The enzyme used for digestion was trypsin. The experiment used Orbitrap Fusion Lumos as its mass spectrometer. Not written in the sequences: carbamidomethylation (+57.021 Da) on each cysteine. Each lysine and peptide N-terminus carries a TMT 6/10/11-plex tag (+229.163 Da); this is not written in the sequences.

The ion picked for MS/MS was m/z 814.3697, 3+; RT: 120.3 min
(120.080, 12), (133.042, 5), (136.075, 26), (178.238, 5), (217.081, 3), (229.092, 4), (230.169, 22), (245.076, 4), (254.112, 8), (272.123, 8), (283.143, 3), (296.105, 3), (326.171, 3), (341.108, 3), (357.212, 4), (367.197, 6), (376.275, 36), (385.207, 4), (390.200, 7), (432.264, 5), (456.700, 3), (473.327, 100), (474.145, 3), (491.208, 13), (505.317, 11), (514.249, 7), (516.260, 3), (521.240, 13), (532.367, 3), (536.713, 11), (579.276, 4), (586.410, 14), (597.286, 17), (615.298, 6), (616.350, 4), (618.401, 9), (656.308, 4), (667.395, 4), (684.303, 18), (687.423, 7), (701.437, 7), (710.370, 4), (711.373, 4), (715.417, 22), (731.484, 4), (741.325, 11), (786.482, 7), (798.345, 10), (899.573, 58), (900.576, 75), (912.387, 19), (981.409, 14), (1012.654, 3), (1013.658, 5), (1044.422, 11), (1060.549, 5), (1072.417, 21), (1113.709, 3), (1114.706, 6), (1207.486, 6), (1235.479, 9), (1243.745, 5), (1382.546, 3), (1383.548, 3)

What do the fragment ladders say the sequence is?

The precursor's neutral mass is 2440.087 Da, given m/z 814.3697 and charge 3+.

y ions: C-terminus first, starting mass water plus a proton (19.018):
y1 376.275: +357.257 = K(+229.16)
y2 473.327: +97.052 = P
y3 586.410: +113.083 = L/I
y4 701.437: +115.027 = D
Gap from the last y ion to MH+: 1739.66 = a stretch of undetermined residues

Start at 1.007 (a proton) and follow the b series from the N-terminus:
b1 390.200: +389.193 = C(+57.02) with the terminal +229.16
b2 521.240: +131.040 = M
b3 684.303: +163.063 = Y
b4 741.325: +57.022 = G
b5 798.345: +57.020 = G
b6 912.387: +114.042 = N
b7 1072.417: +160.030 = C(+57.02)
b8 1235.479: +163.062 = Y
b9 1382.546: +147.067 = F

The complement of y 701.437 lies 358.12 from b 1382.546: a stretch of undetermined residues

Result: CMYGGNCYF<358.12>DLPK, incomplete where a mass is shown. I and L are not distinguished.

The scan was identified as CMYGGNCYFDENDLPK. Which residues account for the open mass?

The gap of 358.12 is DEN, calculated 358.112.
Whole peptide: calculated 2440.090 Da, measured 2440.087.

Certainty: 0.99
Matched peaks: 473.327 y2 | 376.275 y1 | 136.075 imm(Y) | 230.169 intact tag | 1072.417 b7 | 912.387 b6 | 684.303 b3 | 586.410 y3 | 521.240 b2 | 120.080 imm(F) | 741.325 b4 | 1044.422 a7 | 798.345 b5 | 1235.479 b8 | 390.200 b1 | 701.437 y4 | 1207.486 a8 | 133.042 imm(C(cam)) | 656.308 a3 | 245.076 internal DE | 229.092 internal GGN | 474.145 internal DEND | 1383.548 b9+i | 217.081 internal DE-CO | 326.171 internal DLP | 1382.546 b9